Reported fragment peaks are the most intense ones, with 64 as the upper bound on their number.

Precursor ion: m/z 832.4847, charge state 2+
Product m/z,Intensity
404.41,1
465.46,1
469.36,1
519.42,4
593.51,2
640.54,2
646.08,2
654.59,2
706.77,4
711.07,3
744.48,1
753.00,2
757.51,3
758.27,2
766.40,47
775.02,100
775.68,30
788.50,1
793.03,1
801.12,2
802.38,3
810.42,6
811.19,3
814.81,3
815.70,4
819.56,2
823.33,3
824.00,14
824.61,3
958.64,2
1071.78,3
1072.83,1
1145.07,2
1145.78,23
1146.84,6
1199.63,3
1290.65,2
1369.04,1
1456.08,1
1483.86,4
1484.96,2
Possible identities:
1. DQLR(+6)PTQLLQNVAR(+6) | 99%
Mods: a heavy SILAC label on R4 and a heavy SILAC label on R14
Theoretical neutral mass: 1662.9568 Da
Precursor error: -1.2 ppm
Explained intensity: 68%
Cleavages seen: 7 of 13
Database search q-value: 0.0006
From protein: Myoferlin (Myof, Q69ZN7)
Position in protein: 1656-1669
Protein's organism: Mus musculus
Stretches of unproven order: L3-R4, P5-L8, N11-A13
What each peak is: 706.77 = y6, 1145.78 = y10, 711.07 = y12^2 +LR(+6), 775.02 = y13^2 +Q, 519.42 = b4, 958.64 = b8, 1071.78 = b9 +L, 1199.63 = b10 +Q, 1483.86 = b13 +NVA, 766.40 = y13-H2O^2, 1072.83 = b9+i, 1146.84 = y10+i, 1484.96 = b13+i

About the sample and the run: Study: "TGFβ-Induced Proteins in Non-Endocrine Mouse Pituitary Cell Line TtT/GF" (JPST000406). Sample species: Mus musculus. Recorded for this sample: strain: TtT/GF; material: cultured cells; silac mix: vehicle (light) and SB431542 TGFβ receptor I inhibitor (heavy); fraction: fraction 15. Enzymatic digestion was performed using trypsin. Acquisition instrument: LTQ Orbitrap. Low-resolution MS/MS; allow 0.5 m/z on fragment masses.